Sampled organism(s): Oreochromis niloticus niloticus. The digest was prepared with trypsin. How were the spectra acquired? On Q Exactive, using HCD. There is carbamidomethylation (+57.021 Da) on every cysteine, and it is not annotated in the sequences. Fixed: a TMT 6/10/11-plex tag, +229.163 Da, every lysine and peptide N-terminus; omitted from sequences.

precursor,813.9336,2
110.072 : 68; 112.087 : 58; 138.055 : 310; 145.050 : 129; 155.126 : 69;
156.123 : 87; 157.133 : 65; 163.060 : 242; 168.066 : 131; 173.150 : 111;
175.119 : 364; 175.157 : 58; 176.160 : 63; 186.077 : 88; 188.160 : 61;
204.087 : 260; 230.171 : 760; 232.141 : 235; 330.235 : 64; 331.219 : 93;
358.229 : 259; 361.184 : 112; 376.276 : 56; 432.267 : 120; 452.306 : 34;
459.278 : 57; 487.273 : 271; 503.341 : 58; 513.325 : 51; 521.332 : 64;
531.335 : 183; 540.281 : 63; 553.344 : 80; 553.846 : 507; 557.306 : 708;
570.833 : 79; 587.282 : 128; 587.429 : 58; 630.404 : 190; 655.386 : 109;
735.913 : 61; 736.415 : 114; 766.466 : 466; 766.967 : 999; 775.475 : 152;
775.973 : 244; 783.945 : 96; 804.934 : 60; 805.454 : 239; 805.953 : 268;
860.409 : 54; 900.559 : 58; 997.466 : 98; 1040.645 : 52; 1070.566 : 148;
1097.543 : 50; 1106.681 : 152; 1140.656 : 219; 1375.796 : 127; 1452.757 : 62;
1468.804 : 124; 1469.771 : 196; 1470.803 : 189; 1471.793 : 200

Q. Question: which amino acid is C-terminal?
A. R, arginine.

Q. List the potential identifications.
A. TTVVHTSDGPVER
Probability: 90%

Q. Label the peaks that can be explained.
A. y1 = 175.12; y5 = 557.31; y8 = 860.41; y9 = 997.47; b1 = 331.22; b2 = 432.27; b3 = 531.34; b4 = 630.40; b8 = 1070.57; b12 = 1452.76; y5-NH3 = 540.28; b3-H2O = 513.33; a3 = 503.34; prec-H2O^2 = 804.93; imm H = 110.07; imm R-NH3 = 112.09; tag ion = 230.17

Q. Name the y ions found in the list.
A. y1, y5, y8 and y9.

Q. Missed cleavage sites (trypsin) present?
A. Count: 0.

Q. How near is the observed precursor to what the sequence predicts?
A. We calculate m/z 813.9361, so the error is -3.0 ppm.